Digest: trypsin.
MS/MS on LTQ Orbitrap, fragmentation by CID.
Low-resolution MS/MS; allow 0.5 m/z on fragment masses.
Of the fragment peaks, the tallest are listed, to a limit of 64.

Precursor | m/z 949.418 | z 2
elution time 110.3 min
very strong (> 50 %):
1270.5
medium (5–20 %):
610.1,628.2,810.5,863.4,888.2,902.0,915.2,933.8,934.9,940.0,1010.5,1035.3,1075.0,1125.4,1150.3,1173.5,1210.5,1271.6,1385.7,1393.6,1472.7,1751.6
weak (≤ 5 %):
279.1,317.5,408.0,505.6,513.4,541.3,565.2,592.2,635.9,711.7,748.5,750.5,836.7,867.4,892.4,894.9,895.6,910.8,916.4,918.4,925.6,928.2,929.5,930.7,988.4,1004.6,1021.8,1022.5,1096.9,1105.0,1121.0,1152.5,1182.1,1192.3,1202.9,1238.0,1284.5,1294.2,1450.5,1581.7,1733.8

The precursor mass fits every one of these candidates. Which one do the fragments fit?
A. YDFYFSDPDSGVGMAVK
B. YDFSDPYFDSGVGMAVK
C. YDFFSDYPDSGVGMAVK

B: YDFSDPYFDSGVGMAVK. Matched b and y ions by option: 14 for A, 22 for B and 14 for C.

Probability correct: 0.99
Assignments: [(748.5, "y8+"), (863.4, "y9+"), (1010.5, "y10+"), (1173.5, "y11+"), (1270.5, "y12+"), (635.9, "y12++"), (1385.7, "y13+"), (1472.7, "y14+"), (810.5, "y15++"), (279.1, "b2+"), (628.2, "b5+"), (888.2, "b7+"), (1035.3, "b8+"), (1150.3, "b9+"), (1393.6, "b12+"), (1450.5, "b13+"), (1581.7, "b14+"), (1751.6, "b16+"), (408.0, "b3-H2O+"), (610.1, "b5-H2O+"), (1733.8, "b16-H2O+"), (1271.6, "y12+ isotope")]